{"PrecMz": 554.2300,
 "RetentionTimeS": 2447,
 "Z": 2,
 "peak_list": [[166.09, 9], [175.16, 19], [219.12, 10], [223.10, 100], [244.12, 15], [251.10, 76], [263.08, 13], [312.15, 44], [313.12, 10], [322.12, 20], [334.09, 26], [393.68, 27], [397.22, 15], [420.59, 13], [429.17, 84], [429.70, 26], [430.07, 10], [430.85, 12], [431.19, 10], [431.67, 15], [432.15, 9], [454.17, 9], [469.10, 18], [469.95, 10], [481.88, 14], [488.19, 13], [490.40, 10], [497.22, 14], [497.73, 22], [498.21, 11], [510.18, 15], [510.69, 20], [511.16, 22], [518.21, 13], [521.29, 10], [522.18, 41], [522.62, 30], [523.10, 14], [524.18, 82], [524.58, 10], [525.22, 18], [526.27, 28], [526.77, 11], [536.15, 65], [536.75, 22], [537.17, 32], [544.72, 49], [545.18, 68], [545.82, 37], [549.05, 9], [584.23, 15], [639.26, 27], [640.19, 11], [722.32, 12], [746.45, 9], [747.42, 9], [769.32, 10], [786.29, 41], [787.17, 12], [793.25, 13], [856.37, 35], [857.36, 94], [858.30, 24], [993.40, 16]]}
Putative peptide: SYAM[+15.9949]DPDHR
Match probability: 99%
Modified residues: oxidation on M4; Calculated monoisotopic mass: 1106.4451 Da; Error: +0.3 ppm; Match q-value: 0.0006; Source protein: AP-3 complex subunit beta-1 (Ap3b1, Q9Z1T1); Position in protein: 291-299; Protein's organism: Mus musculus; Measured neutral mass: 1106.445 Da
Fragment ions:
175.16,y1
223.10,a2
251.10,b2
312.15,y2
322.12,b3
393.68,y6²⁺
429.17,y7²⁺
469.10,b4
510.69,y8²⁺
524.18,y4
545.18,precursor-H2O²⁺
584.23,b5
639.26,y5
640.19,y5+i
769.32,y6-NH3
786.29,y6
787.17,y6+i
857.36,y7
858.30,y7+i

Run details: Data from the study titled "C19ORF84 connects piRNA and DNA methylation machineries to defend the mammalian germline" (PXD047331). Sampled organism(s): Mus musculus. Digestion was done with trypsin. MS/MS on Orbitrap Fusion Lumos, fragmentation by HCD. Fragment m/z values are accurate only to about 0.5.